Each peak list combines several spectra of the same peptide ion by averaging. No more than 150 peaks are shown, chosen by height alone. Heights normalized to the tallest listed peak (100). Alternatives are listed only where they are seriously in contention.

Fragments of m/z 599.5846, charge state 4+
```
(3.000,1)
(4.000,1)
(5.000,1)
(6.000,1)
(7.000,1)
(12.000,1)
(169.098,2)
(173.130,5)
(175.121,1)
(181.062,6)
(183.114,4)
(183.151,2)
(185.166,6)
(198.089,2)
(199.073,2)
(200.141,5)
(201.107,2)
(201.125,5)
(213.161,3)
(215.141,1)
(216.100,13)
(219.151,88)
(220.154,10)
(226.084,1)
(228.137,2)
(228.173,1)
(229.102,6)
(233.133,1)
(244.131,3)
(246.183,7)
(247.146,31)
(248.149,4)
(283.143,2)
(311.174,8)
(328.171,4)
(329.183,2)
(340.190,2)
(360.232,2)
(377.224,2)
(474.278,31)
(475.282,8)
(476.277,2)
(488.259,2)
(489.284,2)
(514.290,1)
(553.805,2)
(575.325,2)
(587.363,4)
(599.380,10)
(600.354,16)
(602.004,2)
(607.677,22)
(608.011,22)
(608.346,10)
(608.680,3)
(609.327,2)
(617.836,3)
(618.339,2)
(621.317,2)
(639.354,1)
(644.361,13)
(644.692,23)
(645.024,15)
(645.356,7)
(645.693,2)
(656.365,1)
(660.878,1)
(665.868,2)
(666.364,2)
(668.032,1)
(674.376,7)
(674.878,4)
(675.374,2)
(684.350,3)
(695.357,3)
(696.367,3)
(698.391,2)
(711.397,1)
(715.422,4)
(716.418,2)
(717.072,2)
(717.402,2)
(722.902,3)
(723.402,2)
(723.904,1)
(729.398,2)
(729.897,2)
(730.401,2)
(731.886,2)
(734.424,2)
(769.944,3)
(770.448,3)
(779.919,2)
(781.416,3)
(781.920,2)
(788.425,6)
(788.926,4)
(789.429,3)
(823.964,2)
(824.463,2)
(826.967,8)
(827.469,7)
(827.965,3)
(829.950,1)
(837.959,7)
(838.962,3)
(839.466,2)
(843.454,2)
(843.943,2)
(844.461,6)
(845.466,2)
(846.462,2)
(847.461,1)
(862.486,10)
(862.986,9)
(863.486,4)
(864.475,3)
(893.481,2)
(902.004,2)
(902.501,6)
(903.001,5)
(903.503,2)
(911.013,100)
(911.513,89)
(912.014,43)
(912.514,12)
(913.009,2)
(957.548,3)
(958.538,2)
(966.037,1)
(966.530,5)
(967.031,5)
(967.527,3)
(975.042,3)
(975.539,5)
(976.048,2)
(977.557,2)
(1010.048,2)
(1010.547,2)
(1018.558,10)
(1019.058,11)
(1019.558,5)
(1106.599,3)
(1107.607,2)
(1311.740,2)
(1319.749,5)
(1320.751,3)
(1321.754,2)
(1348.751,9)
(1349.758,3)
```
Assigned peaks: [(246.183, "y2"), (377.224, "y3"), (474.278, "y4"), (587.363, "y5"), (715.422, "y6"), (844.461, "y7"), (957.548, "y8"), (1311.740, "y11"), (734.424, "y12(2+)"), (769.944, "y13(2+)"), (826.967, "y14(2+)"), (862.486, "y15(2+)"), (911.013, "y16(2+)"), (607.677, "y16(3+)"), (975.042, "y17(2+)"), (1018.558, "y18(2+)"), (717.072, "y19(3+)"), (247.146, "b2"), (360.232, "b3"), (575.325, "b5"), (228.173, "y2-H2O"), (698.391, "y6-NH3"), (902.004, "y16-H2O(2+)"), (902.501, "y16-NH3(2+)"), (966.037, "y17-H2O(2+)"), (966.530, "y17-NH3(2+)"), (219.151, "a2"), (169.098, "internal PA"), (173.130, "internal LS-CO"), (183.114, "internal LS-H2O"), (185.166, "internal VL-CO"), (198.089, "internal SQ-H2O"), (201.107, "internal PM-CO"), (201.125, "internal LS"), (213.161, "internal VL"), (216.100, "internal SQ"), (229.102, "internal PM"), (283.143, "internal PAN"), (311.174, "internal LSQ-H2O"), (328.171, "internal PMV"), (329.183, "internal LSQ"), (220.154, "a2 13C"), (248.149, "b2 13C"), (475.282, "y4 13C"), (476.277, "y4 13C2"), (608.011, "y16(3+) 13C"), (608.346, "y16(3+) 13C2"), (608.680, "y16(3+) 13C3"), (716.418, "y6 13C"), (717.402, "y19(3+) 13C"), (770.448, "y13(2+) 13C"), (827.469, "y14(2+) 13C"), (827.965, "y14(2+) 13C2"), (845.466, "y7 13C"), (846.462, "y7 13C2"), (847.461, "y7 13C3"), (862.986, "y15(2+) 13C"), (863.486, "y15(2+) 13C2"), (903.001, "y16-NH3(2+) 13C"), (903.503, "y16-NH3(2+) 13C2"), (911.513, "y16(2+) 13C"), (912.014, "y16(2+) 13C2"), (912.514, "y16(2+) 13C3"), (958.538, "y8 13C"), (967.031, "y17-NH3(2+) 13C"), (967.527, "y17-NH3(2+) 13C2"), (975.539, "y17(2+) 13C"), (976.048, "y17(2+) 13C2"), (1019.058, "y18(2+) 13C"), (1019.558, "y18(2+) 13C2")]
What it could be:
  FVLSQPANARPKEIEQLPMVK (prob. 99%)
Mods: none
Formula: C108H179N29O30S
Monoisotopic mass: 2394.3093 Da
Explained intensity: 73%
Order not fixed by the main ion series: F1-V2, P11-E13, V20-K21

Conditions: The sample under study is from Escherichia coli. Peptide fragmentation: HCD.